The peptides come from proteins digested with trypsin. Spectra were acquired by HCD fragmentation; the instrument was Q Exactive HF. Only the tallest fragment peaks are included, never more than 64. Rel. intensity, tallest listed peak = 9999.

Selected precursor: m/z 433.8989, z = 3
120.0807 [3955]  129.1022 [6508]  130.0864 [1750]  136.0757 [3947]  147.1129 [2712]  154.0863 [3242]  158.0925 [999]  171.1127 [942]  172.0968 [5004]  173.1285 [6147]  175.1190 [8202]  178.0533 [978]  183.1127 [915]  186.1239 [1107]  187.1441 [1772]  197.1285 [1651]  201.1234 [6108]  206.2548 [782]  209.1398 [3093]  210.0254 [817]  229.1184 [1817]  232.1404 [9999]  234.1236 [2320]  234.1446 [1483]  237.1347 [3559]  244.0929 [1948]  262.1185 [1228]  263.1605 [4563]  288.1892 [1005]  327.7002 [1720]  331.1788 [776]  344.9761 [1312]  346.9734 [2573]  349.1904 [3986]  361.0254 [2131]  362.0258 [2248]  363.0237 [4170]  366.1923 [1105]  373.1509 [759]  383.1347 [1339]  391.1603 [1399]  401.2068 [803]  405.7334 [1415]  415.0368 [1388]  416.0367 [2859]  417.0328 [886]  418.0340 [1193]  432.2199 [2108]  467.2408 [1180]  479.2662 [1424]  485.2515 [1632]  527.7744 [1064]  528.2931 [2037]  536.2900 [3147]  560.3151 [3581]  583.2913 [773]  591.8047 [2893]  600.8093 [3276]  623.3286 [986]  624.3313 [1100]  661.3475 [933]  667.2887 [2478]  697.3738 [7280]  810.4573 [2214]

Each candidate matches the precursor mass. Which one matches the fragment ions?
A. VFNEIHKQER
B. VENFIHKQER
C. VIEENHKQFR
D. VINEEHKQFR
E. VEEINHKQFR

Result: B, VENFIHKQER. Matched b and y ions stand at 8 for A, 11 for B, 2 for C, 2 for D and 4 for E.

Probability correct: 0.99
Peak labels: [(120.08, "F immonium"), (158.09, "y1-NH3+"), (175.12, "y1+"), (201.12, "a2+"), (229.12, "b2+"), (349.19, "y5++"), (373.15, "int ENF-H2O"), (391.16, "int ENF"), (405.73, "y6++"), (432.22, "y3+"), (479.27, "y7++"), (527.77, "y8-NH3++"), (536.29, "y8++"), (560.32, "y4+"), (591.80, "y9-H2O++"), (600.81, "y9++"), (697.37, "y5+"), (810.46, "y6+")]